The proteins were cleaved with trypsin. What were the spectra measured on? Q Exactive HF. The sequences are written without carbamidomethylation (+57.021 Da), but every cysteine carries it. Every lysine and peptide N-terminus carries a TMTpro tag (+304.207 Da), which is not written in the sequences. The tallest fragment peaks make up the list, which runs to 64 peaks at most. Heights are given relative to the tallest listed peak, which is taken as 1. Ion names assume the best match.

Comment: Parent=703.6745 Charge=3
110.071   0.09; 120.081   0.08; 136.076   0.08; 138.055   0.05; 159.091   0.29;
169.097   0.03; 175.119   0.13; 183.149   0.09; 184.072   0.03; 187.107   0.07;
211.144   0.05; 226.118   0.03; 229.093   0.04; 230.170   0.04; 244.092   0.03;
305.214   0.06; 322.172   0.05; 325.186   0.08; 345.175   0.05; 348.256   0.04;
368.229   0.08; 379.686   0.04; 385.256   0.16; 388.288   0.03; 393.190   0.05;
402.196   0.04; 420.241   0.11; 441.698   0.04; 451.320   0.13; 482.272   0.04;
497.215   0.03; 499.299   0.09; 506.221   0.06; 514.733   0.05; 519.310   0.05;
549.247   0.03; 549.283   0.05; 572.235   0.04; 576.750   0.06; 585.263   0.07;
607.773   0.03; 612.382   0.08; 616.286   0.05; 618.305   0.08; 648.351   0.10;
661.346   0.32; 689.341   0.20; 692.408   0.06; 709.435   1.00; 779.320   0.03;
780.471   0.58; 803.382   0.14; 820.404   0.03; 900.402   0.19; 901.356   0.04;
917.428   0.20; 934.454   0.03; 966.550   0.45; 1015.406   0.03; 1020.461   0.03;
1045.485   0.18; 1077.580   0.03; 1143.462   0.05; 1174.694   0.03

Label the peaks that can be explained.
159.091: imm. W
169.097: int AP
175.119: y1
183.149: int PL-28
211.144: int PL
229.093: int NN
305.214: intact tag
325.186: int PLN
368.229: y3-17
385.256: y3
420.241: b1
482.272: y4-17
499.299: y4
549.283: b2
612.382: y5
618.305: b3-98
689.341: b4-98
692.408: y6-17
709.435: y6
780.471: y7
803.382: b5-98
901.356: b5
917.428: b6-98
966.550: y8
1015.406: b6
1045.485: b7-98
1077.580: y9-17
1143.462: b7

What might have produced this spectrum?
1. DES(ph)ANNQWAPLNPIR: 99%